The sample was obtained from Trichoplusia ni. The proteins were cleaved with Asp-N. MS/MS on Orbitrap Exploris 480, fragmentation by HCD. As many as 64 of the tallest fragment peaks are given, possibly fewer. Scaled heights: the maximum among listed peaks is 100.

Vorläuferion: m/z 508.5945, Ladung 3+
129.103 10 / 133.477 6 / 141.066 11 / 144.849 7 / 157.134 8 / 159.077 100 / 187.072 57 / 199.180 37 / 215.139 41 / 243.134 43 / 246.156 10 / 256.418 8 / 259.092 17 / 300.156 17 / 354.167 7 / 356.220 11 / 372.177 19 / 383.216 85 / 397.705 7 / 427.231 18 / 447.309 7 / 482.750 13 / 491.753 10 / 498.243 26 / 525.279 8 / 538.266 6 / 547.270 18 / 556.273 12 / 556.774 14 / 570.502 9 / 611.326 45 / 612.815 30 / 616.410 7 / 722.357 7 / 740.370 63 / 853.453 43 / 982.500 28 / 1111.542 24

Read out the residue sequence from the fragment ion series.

Converting the precursor at m/z 508.5945 (3+) to neutral mass gives 1522.762 Da.

Series: y; read from: C-terminus; start: water plus a proton (19.018):
y2 246.156: +227.138 = a gap that could be A + R, or L/I + N, or Q + V
y3 383.216: +137.060 = H
y4 498.243: +115.027 = D
y5 611.326: +113.083 = L/I
y6 740.370: +129.044 = E
y7 853.453: +113.083 = L/I
y8 982.500: +129.047 = E
y9 1111.542: +129.042 = E
Subtract the last y ion from the whole peptide (MH+): 412.23 = an unread stretch

From the N-terminus, the b series, with one proton (1.007) as its origin:
b ion 187.072: +186.065 = a gap that could be W, or A + D, or E + G
b ion 300.156: +113.084 = L/I

b 300.156 plus y 1111.542 differs from the neutral mass plus two protons by 113.08 = L/I

From these steps alone: {186.065}LLEELELDH{227.138}. I and L are not distinguished.

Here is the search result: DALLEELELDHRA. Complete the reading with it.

The gap of 186.065 is DA, calculated 186.064.
The gap of 227.138 is RA, calculated 227.138.
Peptide mass: 1522.763 Da (calculated).

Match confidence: 99%
Marked peaks:
159.077,a2
187.072,b2
215.139,int(LE-CO)
243.134,int(LE)
246.156,y2
259.092,int(EE)
300.156,b3
354.167,int(LEE-H2O)
356.220,int(LLE)
372.177,int(LEE)
383.216,y3
427.231,y7++
482.750,y8-H2O++
491.753,y8++
498.243,y4
547.270,y9-H2O++
556.273,y9++
556.774,y9++ M+1
611.326,y5
612.815,y10++
722.357,y6-H2O
740.370,y6
853.453,y7
982.500,y8
1111.542,y9